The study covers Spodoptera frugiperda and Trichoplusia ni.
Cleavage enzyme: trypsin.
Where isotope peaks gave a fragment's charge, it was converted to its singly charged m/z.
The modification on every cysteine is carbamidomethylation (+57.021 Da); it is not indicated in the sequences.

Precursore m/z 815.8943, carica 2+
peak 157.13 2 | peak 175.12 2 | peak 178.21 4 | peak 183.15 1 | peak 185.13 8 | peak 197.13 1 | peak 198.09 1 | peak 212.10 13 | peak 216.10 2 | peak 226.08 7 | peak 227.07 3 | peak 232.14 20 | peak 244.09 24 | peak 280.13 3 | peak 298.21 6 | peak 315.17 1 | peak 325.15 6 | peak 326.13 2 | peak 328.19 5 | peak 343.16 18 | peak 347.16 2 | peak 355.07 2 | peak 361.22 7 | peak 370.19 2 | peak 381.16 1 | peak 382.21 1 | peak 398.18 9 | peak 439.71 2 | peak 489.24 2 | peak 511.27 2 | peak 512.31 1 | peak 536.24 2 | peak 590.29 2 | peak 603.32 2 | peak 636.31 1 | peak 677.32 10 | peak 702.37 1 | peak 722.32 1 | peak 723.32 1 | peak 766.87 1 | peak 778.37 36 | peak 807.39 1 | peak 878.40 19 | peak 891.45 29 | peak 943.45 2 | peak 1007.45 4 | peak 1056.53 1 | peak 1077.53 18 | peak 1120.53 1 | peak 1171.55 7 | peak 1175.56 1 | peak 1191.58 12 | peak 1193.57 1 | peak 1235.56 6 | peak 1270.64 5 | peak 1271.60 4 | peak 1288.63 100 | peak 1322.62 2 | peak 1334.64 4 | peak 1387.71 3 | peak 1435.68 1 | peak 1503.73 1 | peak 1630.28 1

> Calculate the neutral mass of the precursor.
Neutral mass: 1629.774 Da; formula: (m/z − 1.00728) × 2.

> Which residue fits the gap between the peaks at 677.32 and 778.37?
gap=101.05; residue=threonine (T); residue mass=101.05

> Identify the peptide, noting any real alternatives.
  QDVPNWLTSTAADGR (0.99)

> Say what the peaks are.
ion	m/z
y1+	175.12
int VP	197.13
int PN	212.10
a2+	216.10
b2-H2O+	226.08
b2-NH3+	227.07
y2+	232.14
b2+	244.09
a3+	315.17
b3-H2O+	325.15
b3-NH3+	326.13
b3+	343.16
y3+	347.16
int PNW	398.18
y5+	489.24
int PNWL	511.27
b5-H2O+	536.24
y6+	590.29
y12-NH3++	636.31
y7+	677.32
b6-H2O+	722.32
b6-NH3+	723.32
y8+	778.37
prec-NH3++	807.39
y9+	891.45
y10+	1077.53
y11+	1191.58
y12-H2O+	1270.64
y12-NH3+	1271.60
y12+	1288.63
y13+	1387.71

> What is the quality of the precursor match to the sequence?
From the calculated m/z, 815.8946, an error of -0.4 ppm follows.

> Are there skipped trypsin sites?
None.

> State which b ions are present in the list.
b2 and b3.

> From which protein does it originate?
RNA helicase (LOC118262446, A0A9R0EEX5, Spodoptera frugiperda), residues 645 to 659; the same sequence is also encoded elsewhere (other genes: 1).